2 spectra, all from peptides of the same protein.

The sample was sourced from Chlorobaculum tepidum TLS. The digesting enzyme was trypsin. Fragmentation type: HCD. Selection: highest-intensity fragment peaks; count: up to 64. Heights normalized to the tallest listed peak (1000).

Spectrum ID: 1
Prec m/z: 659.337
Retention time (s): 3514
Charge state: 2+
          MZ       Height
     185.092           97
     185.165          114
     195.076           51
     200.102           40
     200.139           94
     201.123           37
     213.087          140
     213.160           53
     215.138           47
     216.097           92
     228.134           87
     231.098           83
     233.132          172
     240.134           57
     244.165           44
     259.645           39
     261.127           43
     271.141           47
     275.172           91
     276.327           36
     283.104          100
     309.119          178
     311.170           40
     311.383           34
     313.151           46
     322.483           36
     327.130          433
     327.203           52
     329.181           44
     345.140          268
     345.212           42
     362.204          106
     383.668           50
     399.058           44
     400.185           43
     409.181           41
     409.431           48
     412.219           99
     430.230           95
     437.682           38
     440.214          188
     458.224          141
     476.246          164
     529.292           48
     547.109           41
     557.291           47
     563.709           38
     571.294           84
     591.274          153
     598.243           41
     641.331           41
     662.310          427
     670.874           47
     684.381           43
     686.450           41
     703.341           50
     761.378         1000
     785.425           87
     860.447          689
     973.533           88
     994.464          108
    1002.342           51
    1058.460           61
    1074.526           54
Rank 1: ETNLVVADNSGAK (firm)
Identified fragments: y3 275.172; y4 362.204; y5 476.246; y6 591.274; y7 662.310; y8 761.378; y9 860.447; y10 973.533; b2 231.098; b3 345.140; b4 458.224; b5 557.291; y2-H2O 200.139; y2-NH3 201.123; b2-H2O 213.087; b3-H2O 327.130; b4-H2O 440.214; a4 430.230; internal LV-CO 185.165; internal LV 213.160; internal TN 216.097; internal NL 228.134; internal TNL-H2O 311.170; internal NLV 327.203; internal TNL 329.181; internal VADN 400.185

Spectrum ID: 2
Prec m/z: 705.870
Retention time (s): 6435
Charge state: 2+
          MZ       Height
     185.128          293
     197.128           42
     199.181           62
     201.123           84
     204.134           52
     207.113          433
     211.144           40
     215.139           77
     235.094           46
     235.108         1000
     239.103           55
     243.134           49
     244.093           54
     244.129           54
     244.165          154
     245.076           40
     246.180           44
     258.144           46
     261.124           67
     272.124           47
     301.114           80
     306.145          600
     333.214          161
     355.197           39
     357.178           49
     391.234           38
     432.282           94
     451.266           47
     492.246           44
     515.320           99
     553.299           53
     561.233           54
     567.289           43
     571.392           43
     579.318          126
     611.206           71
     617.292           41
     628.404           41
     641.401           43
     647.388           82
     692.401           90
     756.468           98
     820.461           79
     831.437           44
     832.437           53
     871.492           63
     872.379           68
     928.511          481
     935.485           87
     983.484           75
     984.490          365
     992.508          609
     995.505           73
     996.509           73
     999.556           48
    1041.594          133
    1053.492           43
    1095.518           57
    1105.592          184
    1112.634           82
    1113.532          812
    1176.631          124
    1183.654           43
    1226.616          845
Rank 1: YAALGDQIM(ox)VSVK (firm)
Identified fragments: y2 246.180; y3 333.214; y4 432.282; y5 579.318; y6 692.401; y7 820.461; y8 935.485; y9 992.508; y10 1105.592; y10^2+ 553.299; y11 1176.631; b2 235.108; b3 306.145; y5-CH4SO 515.320; y6-CH4SO 628.404; y8-CH4SO 871.492; y9-CH4SO 928.511; y10-CH4SO 1041.594; y11-CH4SO 1112.634; a2 207.113; internal GDQ 301.114; internal DQI 357.178

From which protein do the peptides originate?
Large ribosomal subunit protein uL14 (rplN, Q8KAI2).

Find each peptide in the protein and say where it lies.
ETNLVVADNSGAK (5-17), YAALGDQIMVSVK (32-44).

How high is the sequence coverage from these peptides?
The protein has 122 residues and they cover 26 of them (21%).